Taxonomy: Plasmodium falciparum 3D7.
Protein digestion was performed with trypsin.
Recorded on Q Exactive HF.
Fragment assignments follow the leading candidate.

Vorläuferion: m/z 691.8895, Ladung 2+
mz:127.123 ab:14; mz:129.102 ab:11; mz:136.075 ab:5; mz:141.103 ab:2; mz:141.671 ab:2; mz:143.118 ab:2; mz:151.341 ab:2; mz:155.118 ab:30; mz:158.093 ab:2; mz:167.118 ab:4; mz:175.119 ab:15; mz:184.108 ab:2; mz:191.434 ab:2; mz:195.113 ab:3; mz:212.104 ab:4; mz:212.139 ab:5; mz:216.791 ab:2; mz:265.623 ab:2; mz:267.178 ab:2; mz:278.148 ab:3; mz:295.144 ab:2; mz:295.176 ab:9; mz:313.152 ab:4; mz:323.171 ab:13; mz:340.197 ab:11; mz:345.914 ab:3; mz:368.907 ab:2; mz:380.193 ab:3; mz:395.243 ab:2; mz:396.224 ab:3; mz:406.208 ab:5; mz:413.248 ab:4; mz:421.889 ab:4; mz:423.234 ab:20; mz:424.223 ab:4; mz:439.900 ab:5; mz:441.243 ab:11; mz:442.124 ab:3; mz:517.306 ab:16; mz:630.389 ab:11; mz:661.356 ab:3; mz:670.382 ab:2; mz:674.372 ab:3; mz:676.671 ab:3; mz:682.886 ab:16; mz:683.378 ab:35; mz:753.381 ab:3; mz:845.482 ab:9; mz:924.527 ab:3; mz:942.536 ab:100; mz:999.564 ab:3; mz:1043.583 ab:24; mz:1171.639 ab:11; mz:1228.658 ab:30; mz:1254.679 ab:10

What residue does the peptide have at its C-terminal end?
Arginine [R].

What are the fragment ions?
| m/z | ion |
|---|---|
| 127.12 | a1 |
| 155.12 | b1 |
| 158.09 | y1-NH3 |
| 175.12 | y1 |
| 195.11 | b2-NH3 |
| 212.14 | b2 |
| 313.15 | PSQ internal |
| 323.17 | b3-NH3 |
| 340.20 | b3 |
| 413.25 | a4 |
| 423.23 | b4-H2O |
| 441.24 | b4 |
| 517.31 | y5 |
| 630.39 | y6 |
| 682.89 | p-H2O²⁺ |
| 683.38 | p-NH3²⁺ |
| 753.38 | b7 |
| 845.48 | y8 |
| 924.53 | y9-H2O |
| 942.54 | y9 |
| 1043.58 | y10 |
| 1171.64 | y11 |
| 1228.66 | y12 |

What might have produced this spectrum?
1) (+26.02)-KGQTPSQIGATLR - probable

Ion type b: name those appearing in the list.
b1, b2, b3, b4 and b7.